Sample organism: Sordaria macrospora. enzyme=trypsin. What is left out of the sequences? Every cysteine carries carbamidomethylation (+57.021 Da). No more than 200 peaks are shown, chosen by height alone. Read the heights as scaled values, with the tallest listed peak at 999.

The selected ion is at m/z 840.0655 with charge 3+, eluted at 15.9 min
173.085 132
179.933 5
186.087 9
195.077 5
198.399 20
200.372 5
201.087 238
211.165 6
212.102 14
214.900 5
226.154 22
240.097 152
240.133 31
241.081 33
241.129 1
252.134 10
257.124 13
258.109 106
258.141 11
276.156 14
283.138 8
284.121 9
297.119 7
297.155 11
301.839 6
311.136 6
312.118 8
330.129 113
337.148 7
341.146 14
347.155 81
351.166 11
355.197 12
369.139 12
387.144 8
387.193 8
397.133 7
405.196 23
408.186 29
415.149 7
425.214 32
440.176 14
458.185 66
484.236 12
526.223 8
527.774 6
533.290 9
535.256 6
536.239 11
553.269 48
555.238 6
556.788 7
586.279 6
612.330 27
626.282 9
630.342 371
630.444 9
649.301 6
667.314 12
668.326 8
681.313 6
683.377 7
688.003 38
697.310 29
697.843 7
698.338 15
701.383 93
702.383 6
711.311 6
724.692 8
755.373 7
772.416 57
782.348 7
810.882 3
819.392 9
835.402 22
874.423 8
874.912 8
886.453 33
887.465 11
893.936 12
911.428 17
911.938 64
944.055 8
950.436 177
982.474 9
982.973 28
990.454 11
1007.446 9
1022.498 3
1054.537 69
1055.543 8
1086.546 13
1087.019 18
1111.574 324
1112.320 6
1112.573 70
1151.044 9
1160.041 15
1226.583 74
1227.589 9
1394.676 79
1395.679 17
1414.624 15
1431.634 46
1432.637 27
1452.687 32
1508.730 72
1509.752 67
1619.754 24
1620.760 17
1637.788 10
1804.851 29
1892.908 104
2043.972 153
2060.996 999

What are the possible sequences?
AEEQPAAGQQGGPADGPANAAPKEEK
Probability: 0.99

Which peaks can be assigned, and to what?
- 2060.996: y22
- 630.342: y5
- 1111.574: y11
- 201.087: b2
- 2043.972: y22-NH3
- 240.097: EQ-H2O internal
- 330.129: b3
- 258.109: EQ internal
- 1892.908: y20
- 701.383: y6
- 1394.676: y14
- 1226.583: y12
- 1508.730: y16
- 1112.573: y11 M+1
- 1054.537: y10
- 458.185: b4
- 772.416: y7
- 553.269: PAAGQQ internal
- 886.453: y8
- 425.214: PAAGQ internal
- 240.133: PAA internal
- 697.310: b7
- 1804.851: y19-NH3
- 612.330: y5-H2O
- 1619.754: y17-NH3
- 405.196: y3
- 226.154: PK internal
- 1620.760: y17-NH3 M+1
- 911.428: y19²⁺
- 1395.679: y14 M+1
- 212.102: GGP internal
- 276.156: y2
- 440.176: b4-H2O
- 341.146: GPAD internal
- 257.124: QQ internal
- 484.236: PKEE internal
- 355.197: PKE internal
- 297.155: QPA internal
- 258.141: y2-H2O
- 1227.589: y12 M+1
- 982.474: y21²⁺
- 284.121: PAD internal
- 186.087: GQ internal
- 626.282: b6
- 533.290: y4
- 1151.044: y24-NH3²⁺
- 312.118: b3-H2O
- 874.423: y18-NH3²⁺
- 1055.543: y10 M+1
- 387.193: y3-H2O
- 283.138: PAN internal
- 683.377: y6-H2O
- 697.843: y14²⁺
- 555.238: b5
- 527.774: y10²⁺
- 702.383: y6 M+1
- 1022.498: y22-NH3²⁺

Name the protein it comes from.
ANP1 protein (SMACR_03808, A0A8S9A0N7), residues 451 to 476.